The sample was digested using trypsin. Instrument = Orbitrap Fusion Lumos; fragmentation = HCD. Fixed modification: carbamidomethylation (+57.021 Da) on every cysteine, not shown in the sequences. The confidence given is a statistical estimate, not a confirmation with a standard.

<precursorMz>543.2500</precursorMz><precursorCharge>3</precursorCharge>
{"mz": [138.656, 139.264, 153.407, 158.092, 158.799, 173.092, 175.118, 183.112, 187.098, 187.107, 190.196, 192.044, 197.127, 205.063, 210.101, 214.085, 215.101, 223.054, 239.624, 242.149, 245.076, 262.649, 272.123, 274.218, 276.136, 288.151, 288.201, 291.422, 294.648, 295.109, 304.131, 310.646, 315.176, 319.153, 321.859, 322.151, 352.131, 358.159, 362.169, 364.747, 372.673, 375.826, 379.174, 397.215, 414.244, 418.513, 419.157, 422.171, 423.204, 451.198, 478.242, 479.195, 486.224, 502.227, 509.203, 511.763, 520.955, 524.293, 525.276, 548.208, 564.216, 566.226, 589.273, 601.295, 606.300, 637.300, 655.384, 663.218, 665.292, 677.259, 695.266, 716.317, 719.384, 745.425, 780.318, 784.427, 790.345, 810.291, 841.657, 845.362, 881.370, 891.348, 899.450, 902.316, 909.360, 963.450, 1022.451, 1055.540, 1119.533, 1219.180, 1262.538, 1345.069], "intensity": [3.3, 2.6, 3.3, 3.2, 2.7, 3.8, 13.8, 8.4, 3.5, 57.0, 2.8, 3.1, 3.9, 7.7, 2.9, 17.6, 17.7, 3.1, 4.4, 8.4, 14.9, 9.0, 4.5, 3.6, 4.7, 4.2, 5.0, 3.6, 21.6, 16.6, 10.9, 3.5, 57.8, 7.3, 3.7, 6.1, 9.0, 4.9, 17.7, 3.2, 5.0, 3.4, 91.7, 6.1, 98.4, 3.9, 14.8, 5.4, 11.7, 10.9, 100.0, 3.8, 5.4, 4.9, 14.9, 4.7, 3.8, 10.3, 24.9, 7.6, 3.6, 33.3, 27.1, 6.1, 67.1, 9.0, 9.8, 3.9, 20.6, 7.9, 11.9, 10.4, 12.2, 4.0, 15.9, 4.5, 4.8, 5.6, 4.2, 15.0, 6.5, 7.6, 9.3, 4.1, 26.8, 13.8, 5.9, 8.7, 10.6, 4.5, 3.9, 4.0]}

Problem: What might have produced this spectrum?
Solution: DVFM(+15.99)GVDELQVGM(+15.99)R, 99%

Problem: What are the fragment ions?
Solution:
- y1, 175.118
- y2, 322.151
- y3, 379.174
- y4, 478.242
- y4(2+), 239.624
- y5, 606.300
- y6, 719.384
- y8, 963.450
- y10, 1119.533
- b2, 215.101
- b3, 362.169
- b4, 509.203
- b5, 566.226
- b6, 665.292
- b7, 780.318
- b8, 909.360
- b9, 1022.451
- y1-17, 158.092
- y3-64, 315.176
- y4-64, 414.244
- y5-17, 589.273
- y6-64, 655.384
- y7-64, 784.427
- y8-64, 899.450
- y10-64, 1055.540
- b5-64, 502.227
- b6-64, 601.295
- b7-64, 716.317
- b8-64, 845.362
- b8-18, 891.348
- a2, 187.107
- a6, 637.300
- a8, 881.370
- internal M(+15.99)G, 205.063
- internal LQ, 242.149
- internal DE, 245.076
- internal GVD, 272.123
- internal FM(+15.99), 295.109
- internal M(+15.99)GV, 304.131
- internal FM(+15.99)G, 352.131
- internal DEL, 358.159
- internal M(+15.99)GVD, 419.157
- internal VFM(+15.99)G, 451.198

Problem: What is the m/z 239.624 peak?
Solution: m/z 239.624 is identified as y4(2+), representing the last 4 residues (VGMR), charge 2+.